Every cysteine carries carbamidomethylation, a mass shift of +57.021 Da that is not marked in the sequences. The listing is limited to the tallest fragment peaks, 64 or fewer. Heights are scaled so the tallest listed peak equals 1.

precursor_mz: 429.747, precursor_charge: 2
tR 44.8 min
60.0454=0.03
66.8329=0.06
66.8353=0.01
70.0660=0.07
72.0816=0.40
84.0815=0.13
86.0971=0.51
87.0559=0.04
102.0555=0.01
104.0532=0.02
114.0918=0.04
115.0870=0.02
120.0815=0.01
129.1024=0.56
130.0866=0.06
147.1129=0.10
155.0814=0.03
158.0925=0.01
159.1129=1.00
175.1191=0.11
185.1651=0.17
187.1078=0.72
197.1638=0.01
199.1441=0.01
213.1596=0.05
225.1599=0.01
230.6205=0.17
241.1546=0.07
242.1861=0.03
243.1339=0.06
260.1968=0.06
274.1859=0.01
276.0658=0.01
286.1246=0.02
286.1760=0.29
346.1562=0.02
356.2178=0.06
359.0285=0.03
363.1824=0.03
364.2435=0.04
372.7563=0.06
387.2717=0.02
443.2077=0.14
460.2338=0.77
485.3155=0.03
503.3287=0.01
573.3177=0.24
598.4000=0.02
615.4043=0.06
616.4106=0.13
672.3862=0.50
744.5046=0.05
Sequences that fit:
* SVVIPGMR [very high]
Molecular formula: C37H67N11O10S
Monoisotopic mass: 857.4793 Da
Intensity explained: 74%
Bonds covered: 5 of 7
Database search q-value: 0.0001
Protein: 2,3,4,5-tetrahydropyridine-2-carboxylate N-succinyltransferase (MXAN_6779, Q1CXH7)
Species: Myxococcus xanthus
Precursor neutral mass: 857.479 Da
Residues the ladder does not order: S1-V2, G6-M7
Labelled peaks: 60.0454 (a1); 70.0660 (immonium P); 72.0816 (immonium V); 86.0971 (immonium L/I); 104.0532 (immonium M); 155.0814 (int(PG)); 158.0925 (y1-NH3); 159.1129 (a2); 175.1191 (y1); 185.1651 (int(VI-CO)); 187.1078 (b2); 199.1441 (int(VV)); 213.1596 (int(VI)); 230.6205 (y4²⁺); 286.1246 (int(PGM)); 286.1760 (b3); 346.1562 (y3-NH3); 363.1824 (y3); 443.2077 (y4-NH3); 460.2338 (y4); 573.3177 (y5); 672.3862 (y6)

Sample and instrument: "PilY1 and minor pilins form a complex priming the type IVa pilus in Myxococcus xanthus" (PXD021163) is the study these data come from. Species of origin: Myxococcus xanthus DK 1622. Experimental condition: strain: DK1622 derivative. Digestion of the proteins employed trypsin. Measurements were performed with Q Exactive as the instrument.